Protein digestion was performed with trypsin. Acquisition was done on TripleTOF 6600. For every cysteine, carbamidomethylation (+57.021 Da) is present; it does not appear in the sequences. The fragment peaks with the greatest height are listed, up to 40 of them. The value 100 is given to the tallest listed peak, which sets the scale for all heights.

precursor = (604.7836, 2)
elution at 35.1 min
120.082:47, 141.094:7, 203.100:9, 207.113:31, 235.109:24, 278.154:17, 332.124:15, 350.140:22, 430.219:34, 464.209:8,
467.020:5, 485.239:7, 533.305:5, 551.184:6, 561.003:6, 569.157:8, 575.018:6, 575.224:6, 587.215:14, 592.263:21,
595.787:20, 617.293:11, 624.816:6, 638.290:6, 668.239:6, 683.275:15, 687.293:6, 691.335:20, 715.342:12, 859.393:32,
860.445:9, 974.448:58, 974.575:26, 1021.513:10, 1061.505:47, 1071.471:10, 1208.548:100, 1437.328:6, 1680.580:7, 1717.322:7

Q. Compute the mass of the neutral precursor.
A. 1207.553 Da. Working: subtract the proton mass 1.00728 from the m/z, then multiply by 2.

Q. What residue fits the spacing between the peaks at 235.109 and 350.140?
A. The observed gap, 115.031, agrees with the residue mass of aspartate (D), 115.027.

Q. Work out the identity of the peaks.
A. y2 +MK 278.15, y4 +AD 464.21, y6 +VQ 691.34, y8^2+ +PA 430.22, y9 +D 974.45, y10 +S 1061.51, b2 +FS 235.11, b3 +D 350.14, b6 +PAV 617.29, b3-H2O 332.12, a2 207.11, parent-H2O^2+ 595.79, Imm-F 120.08

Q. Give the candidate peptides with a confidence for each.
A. FSDPAVQADMK
Probability correct: 99%

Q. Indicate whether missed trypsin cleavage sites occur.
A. None were missed.

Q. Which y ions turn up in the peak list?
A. y2, y4, y6, y8, y9 and y10.

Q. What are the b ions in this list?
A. b2, b3 and b6.

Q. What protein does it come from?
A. Heat shock 70 kDa protein (LOC107936049, A0A1U8MBN0), residues 81 to 91.